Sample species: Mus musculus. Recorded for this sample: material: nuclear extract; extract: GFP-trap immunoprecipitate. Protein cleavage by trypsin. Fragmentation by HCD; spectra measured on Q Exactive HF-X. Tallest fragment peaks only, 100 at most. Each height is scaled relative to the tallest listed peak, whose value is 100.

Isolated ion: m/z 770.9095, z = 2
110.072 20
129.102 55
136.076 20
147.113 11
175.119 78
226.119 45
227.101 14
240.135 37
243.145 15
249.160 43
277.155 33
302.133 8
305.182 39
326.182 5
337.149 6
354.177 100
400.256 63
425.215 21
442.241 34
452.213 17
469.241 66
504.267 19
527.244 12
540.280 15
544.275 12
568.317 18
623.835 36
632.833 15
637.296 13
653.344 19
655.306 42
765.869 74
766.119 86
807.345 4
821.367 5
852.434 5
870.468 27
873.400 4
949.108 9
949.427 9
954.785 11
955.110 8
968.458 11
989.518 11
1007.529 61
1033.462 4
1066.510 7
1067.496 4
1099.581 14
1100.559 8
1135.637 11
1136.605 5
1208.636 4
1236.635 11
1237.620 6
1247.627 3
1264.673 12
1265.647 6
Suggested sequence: IYEKHDSLLHGTK
Assignment confidence: almost certain
Competing matches: n/a
Modifications: none
Elemental formula: C69H109N19O21
Monoisotopic mass: 1539.8045 Da
Error: -0.1 ppm
Matched intensity: 39%
Bonds covered: 7 of 12
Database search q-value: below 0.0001
Species: Mus musculus
Precursor neutral mass: 1539.804 Da
Residues the ladder does not order: I1-Y2, D6-L9, G11-T12
Fragment matches:
- y9, 1007.529
- y1-H2O, 129.102
- a2, 249.160
- y3, 305.182
- y11-H2O++, 623.835
- y4, 442.241
- b2, 277.155
- y8, 870.468
- y4-NH3, 425.215
- imm(Y), 136.076
- imm(H), 110.072
- y9++, 504.267
- b5-H2O, 653.344
- y10++, 568.317
- y11++, 632.833
- b9, 1099.581
- y11, 1264.673
- y1, 147.113
- y9-H2O, 989.518
- b10, 1236.635
- a10, 1208.636